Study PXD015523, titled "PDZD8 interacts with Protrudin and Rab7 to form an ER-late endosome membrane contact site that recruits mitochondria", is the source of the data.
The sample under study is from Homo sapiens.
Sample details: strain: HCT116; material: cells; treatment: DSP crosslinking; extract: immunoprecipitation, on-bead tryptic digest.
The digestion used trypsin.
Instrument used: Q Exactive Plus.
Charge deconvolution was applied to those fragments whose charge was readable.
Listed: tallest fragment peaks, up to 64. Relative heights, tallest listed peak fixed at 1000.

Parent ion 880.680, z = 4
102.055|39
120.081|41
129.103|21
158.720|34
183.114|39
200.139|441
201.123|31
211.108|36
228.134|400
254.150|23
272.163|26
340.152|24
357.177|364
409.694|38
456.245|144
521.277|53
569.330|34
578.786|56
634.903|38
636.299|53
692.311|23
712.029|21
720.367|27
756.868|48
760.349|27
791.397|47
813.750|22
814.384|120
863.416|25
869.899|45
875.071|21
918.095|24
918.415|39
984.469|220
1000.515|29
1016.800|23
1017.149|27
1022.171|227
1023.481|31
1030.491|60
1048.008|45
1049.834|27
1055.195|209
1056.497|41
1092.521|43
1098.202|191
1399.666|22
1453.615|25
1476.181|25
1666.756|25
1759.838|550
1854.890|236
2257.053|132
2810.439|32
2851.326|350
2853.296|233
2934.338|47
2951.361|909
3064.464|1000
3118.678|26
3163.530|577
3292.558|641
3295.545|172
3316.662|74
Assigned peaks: immonium E 102.055 | immonium F 120.081 | VT-H2O internal 183.114 | a2 200.139 | VT internal 201.123 | b2-NH3 211.108 | b2 228.134 | b3-NH3 340.152 | b3 357.177 | b4 456.245 | y10++ 521.277 | b5 569.330 | y11++ 578.786 | y12++ 636.299 | y7 720.367 | y14++ 756.868 | y8 791.397 | y15++ 814.384 | y16-NH3++ 869.899 | y27+++ 984.469 | y28+++ 1022.171 | y29+++ 1055.195 | y30+++ 1098.202 | y13 1399.666 | y27++ 1476.181 | y17 1854.890 | y27-NH3 2934.338 | y27 2951.361 | y28 3064.464 | y29 3163.530 | y30 3292.558
Sequences that fit:
1. NLEVIVTNGYDKDGFVQDIQN(+0.98)DIHASSSLNGR	strong, 85%
Modifications: deamidation on N21
Chemical formula: C150H235N43O55
Theoretical neutral mass: 3518.6914 Da
Matched intensity: 73%
Bonds covered: 13 of 31
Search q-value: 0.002
Organism: Homo sapiens
Precursor neutral mass: 3518.691 Da